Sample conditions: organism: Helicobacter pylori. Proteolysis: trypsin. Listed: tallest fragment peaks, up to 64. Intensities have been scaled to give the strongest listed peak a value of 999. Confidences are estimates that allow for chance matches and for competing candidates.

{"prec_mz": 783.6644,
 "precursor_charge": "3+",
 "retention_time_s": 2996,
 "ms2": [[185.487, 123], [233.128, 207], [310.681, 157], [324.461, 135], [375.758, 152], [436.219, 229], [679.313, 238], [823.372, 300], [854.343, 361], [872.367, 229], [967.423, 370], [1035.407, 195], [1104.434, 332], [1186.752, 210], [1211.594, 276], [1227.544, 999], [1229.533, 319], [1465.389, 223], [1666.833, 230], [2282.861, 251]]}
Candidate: HGSGSGQSSSYSPYGSGSGWSSSR
How sure: very likely
Modifications: none; Molecular formula: C96H137N31O39; Intensity explained: 55%; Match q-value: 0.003; Protein match: Hornerin (HRNR, Q86YZ3); Organism: Homo sapiens; Observed mass: 2347.971 Da
Ion assignments: y4 = 436.219, y6 = 679.313, y8 = 823.372, y10 = 967.423, y12 = 1227.544, b11 = 1035.407, b10-H2O = 854.343, b12-H2O = 1104.434